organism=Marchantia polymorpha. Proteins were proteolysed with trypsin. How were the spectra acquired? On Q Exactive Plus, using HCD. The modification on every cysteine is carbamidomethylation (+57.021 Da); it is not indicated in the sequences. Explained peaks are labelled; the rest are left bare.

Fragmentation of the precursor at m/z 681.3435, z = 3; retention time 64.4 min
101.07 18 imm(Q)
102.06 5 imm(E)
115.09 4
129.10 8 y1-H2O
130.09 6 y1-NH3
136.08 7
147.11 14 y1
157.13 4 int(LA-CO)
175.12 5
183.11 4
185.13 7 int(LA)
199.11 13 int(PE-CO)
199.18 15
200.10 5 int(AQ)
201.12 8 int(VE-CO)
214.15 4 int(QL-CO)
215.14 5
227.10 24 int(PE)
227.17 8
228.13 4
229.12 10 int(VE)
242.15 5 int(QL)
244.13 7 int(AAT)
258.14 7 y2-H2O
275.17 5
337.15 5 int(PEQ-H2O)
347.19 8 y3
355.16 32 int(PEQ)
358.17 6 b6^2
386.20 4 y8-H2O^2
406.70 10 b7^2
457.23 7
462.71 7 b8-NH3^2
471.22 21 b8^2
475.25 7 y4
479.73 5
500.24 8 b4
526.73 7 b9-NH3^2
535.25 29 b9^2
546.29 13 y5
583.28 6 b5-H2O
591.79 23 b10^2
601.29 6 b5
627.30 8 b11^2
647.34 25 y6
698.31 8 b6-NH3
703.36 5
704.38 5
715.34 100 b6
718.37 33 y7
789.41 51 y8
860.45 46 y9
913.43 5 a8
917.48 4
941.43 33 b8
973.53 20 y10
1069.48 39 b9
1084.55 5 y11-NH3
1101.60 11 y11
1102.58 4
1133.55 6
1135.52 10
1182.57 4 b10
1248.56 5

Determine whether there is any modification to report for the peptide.
No, there is none to report.

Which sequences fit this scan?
{"DRVETNPEQLAAATAQAEK": "confident, 99%"}

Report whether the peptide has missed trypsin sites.
missed=1; after R2.

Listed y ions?
y1, y3, y4, y5, y6, y7, y8, y9, y10 and y11.